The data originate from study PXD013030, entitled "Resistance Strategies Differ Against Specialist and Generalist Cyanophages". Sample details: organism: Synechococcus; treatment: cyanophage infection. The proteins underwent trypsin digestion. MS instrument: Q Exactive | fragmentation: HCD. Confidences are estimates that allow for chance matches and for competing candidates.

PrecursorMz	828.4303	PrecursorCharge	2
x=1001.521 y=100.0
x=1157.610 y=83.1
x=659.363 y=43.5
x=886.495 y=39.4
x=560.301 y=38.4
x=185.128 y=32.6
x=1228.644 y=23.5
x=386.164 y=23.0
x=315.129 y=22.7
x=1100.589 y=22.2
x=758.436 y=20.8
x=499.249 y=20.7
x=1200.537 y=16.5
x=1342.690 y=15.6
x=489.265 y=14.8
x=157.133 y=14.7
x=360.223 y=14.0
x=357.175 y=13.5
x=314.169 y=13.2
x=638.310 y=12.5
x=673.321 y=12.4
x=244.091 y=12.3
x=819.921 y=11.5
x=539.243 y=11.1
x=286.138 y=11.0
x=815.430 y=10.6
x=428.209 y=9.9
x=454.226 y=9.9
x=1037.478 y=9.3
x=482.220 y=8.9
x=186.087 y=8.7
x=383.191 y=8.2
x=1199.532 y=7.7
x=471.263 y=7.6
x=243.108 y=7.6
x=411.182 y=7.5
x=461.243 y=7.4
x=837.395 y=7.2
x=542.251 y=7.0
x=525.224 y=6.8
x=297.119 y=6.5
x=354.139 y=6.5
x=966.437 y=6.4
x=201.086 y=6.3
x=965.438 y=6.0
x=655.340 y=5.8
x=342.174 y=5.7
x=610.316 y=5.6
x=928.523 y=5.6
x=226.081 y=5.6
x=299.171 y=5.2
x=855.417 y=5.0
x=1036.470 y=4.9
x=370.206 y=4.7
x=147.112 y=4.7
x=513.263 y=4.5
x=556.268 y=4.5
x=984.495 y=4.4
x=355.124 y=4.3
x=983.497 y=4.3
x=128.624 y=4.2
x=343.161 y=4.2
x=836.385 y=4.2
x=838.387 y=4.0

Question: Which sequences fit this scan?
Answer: IAENAGVN[Deamidated]GAVVAENVK
How sure: 99%

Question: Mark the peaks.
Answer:
ion	m/z
y10	1001.52
y12	1157.61
y6	659.36
y9	886.50
y5	560.30
b2	185.13
y13	1228.64
internal AENA	386.16
internal AEN	315.13
y11	1100.59
y7	758.44
b5	499.25
y14	1342.69
y4	489.27
a2	157.13
y3	360.22
b3	314.17
b7-NH3	638.31
internal EN	244.09
p-NH3(2+)	819.92
b6-NH3	539.24
b4	428.21
b5-NH3	482.22
internal NA	186.09
internal NAG	243.11
b4-NH3	411.18
internal AEN-H2O	297.12
internal AE	201.09
b7	655.34
internal NAGV	342.17
internal EN-H2O	226.08
y1	147.11
b6	556.27
y10-NH3	984.50
internal ENV	343.16

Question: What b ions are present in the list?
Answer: b2, b3, b4, b5, b6 and b7.

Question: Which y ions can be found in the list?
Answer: y1, y3, y4, y5, y6, y7, y9, y10, y11, y12, y13 and y14.